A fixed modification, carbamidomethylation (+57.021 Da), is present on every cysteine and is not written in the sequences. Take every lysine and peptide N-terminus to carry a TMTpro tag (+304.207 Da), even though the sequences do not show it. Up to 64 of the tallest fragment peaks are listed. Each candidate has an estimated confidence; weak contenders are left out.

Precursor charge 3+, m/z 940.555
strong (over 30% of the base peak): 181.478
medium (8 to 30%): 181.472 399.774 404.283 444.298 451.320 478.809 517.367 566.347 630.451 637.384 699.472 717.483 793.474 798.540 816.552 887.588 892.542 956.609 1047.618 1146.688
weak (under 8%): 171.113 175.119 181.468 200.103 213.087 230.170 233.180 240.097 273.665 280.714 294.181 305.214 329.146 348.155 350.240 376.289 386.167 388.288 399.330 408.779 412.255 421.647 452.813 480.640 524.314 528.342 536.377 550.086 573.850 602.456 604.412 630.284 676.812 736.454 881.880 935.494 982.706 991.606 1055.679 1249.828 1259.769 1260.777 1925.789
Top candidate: VLLSVACVLAQEQLVVGVADK (prob. 99%)
Modifications: only the fixed ones; Formula: C114[13C]14H221N27[15N]4O36S; Calculated monoisotopic mass: 2818.6487 Da; Share of listed intensity explained: 43%; Backbone bonds with an ion: 16 of 20; Order not shown by the fragments: A10-L14
Annotated peaks: whole tag (305.214), int AQE (329.146), a1 (376.289), int QEQ (386.167), b1 (404.283), int VLAQ (412.255), y1 (451.320), b2 (517.367), y2 (566.347), a3 (602.456), b3 (630.451), y3 (637.384), b4-H2O (699.472), b4 (717.483), y4 (736.454), y5 (793.474), b5-H2O (798.540), b5 (816.552), b6 (887.588), y6 (892.542), y7 (991.606), b7 (1047.618), b8 (1146.688), b9 (1259.769), b9 isotope (1260.777)

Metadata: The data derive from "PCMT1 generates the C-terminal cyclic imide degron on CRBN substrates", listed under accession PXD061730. The study's record names Homo sapiens and Mus musculus. Sample conditions: run type: fraction series; material: hippocampus; tmt channels: wild type and Crbn knockout mice (4 each); fraction: 14. Proteins were subjected to digestion with trypsin. The mass spectrometer used was Orbitrap Eclipse, with HCD as the fragmentation method.